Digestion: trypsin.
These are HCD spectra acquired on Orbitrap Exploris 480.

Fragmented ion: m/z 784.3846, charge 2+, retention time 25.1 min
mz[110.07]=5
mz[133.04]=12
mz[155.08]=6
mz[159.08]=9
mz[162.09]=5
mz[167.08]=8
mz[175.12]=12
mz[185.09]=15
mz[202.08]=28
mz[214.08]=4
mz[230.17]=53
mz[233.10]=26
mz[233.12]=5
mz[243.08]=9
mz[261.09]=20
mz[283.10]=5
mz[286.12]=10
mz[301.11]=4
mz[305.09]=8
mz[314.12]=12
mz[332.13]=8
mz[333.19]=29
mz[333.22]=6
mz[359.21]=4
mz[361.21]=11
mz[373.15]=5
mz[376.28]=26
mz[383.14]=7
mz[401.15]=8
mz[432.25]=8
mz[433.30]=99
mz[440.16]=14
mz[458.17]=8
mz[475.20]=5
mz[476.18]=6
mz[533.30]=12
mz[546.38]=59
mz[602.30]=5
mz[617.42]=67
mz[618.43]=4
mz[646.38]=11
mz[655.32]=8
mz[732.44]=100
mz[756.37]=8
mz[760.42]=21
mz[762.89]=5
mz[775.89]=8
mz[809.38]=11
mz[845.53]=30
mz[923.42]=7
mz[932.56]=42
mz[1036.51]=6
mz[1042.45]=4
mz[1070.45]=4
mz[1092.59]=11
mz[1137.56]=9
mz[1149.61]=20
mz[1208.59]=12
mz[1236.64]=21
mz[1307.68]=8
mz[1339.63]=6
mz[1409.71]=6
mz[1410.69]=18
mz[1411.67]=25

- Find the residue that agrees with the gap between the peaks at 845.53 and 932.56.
  gap=87.03; residue=serine (S); residue mass=87.03

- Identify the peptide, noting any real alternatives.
  - EMASGC(cam)SIDALGK(tmt) 99%

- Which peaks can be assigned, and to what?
  376.28 = y1, 433.30 = y2, 546.38 = y3, 617.42 = y4, 732.44 = y5, 845.53 = y6, 932.56 = y7, 1092.59 = y8, 1149.61 = y9, 1236.64 = y10, 1307.68 = y11, 261.09 = b2, 332.13 = b3, 476.18 = b5, 243.08 = b2-18, 314.12 = b3-18, 401.15 = b4-18, 458.17 = b5-18, 233.10 = a2, 159.08 = internal AS, 305.09 = internal SGC(cam), 133.04 = imm. C(cam), 230.17 = tag ion

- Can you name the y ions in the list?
  y1, y2, y3, y4, y5, y6, y7, y8, y9, y10 and y11.

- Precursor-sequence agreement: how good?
  Compared with the calculated m/z (784.3865), the error amounts to -2.4 ppm.